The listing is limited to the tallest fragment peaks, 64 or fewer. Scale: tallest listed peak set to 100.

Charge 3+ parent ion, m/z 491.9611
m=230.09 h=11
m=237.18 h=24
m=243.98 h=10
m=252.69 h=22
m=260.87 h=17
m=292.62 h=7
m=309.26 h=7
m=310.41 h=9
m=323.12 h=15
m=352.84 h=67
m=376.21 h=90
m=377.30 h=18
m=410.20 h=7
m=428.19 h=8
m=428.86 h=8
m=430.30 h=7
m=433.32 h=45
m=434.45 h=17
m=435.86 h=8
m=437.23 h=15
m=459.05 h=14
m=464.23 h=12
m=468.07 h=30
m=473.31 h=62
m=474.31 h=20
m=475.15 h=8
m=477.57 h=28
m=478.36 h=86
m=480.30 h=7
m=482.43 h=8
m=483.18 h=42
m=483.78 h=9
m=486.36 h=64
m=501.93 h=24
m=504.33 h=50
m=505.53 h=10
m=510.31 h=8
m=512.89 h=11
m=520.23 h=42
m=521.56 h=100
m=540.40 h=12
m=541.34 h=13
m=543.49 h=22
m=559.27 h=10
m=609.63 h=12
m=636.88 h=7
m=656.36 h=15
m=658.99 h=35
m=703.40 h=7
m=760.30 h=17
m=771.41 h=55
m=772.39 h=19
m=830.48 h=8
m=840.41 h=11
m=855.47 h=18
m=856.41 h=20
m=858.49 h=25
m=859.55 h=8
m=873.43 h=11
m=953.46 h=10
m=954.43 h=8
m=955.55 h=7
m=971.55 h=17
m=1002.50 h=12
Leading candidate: IAAANVPAFVSGK(+229.16)
ID confidence: 99%
Modified residues: a TMT 6/10/11-plex tag on K13
Calculated monoisotopic mass: 1472.8554 Da
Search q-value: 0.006
Protein: DNA-binding protein HU-alpha (hupA, P0ACF2)
Location: 71-83
Ions assigned: 260.87 y3++, 309.26 b4-H2O, 310.41 y4++ or b7-H2O++, 376.21 y1, 377.30 y1 13C, 410.20 y6-H2O++, 428.19 b9++, 433.32 y2, 434.45 y2 13C, 468.07 y7++, 520.23 y3, 521.56 b11++, 540.40 b6, 855.47 b9

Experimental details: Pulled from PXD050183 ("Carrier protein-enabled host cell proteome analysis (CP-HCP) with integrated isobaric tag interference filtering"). The sample was obtained from Escherichia coli. Recorded for this sample: strain: DH5-alpha; material: cell lysate digest; medium: LB broth. Proteolysis was carried out with trypsin. The measurements used Orbitrap Fusion as the mass spectrometer and CID for fragmentation. MS2 resolution: low (0.5 m/z tolerance).